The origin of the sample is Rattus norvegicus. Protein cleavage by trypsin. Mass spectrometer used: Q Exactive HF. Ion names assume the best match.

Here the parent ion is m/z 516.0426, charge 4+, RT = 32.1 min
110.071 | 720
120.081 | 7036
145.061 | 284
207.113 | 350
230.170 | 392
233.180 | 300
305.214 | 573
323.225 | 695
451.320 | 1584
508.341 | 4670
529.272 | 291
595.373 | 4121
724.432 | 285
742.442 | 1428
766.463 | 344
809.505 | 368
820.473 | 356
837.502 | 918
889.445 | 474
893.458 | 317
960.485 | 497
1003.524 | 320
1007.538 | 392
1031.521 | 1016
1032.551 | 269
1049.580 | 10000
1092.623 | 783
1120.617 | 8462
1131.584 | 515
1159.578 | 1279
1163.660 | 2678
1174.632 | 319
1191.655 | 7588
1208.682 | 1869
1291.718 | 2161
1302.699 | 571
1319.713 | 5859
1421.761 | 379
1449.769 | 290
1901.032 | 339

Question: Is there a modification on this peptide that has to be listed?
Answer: Yes, modified as follows: a TMTpro tag on the N-terminus and a TMTpro tag on K14.

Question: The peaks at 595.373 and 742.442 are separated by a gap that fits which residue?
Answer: They sit 147.069 apart, and that matches phenylalanine (F) (residue mass 147.068).

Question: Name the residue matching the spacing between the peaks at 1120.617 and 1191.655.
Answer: The interval measures 71.038 and matches alanine (A), residue mass 71.037.

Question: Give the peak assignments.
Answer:
1049.58,b7
1120.62,b8
1191.66,b9
120.08,imm F
1319.71,b10
508.34,y2
595.37,y3
1163.66,a9
1291.72,a10
451.32,y1
742.44,y4
837.50,b5
1092.62,a8
110.07,imm H
305.21,intact tag
809.51,a5
820.47,b5-NH3
766.46,b4
1174.63,b9-NH3
724.43,y4-H2O
145.06,int SG
1032.55,b7-NH3

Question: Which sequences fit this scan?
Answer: (tmtpro)-ARPHAPDAAQFSGK(tmtpro)
Chance of being right: 99%

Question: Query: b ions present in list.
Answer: b4, b5, b7, b8, b9 and b10.

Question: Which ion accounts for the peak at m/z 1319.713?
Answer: The peak at m/z 1319.713 comes from b10, that is, the first 10 residues (ARPHAPDAAQ), charge 1+.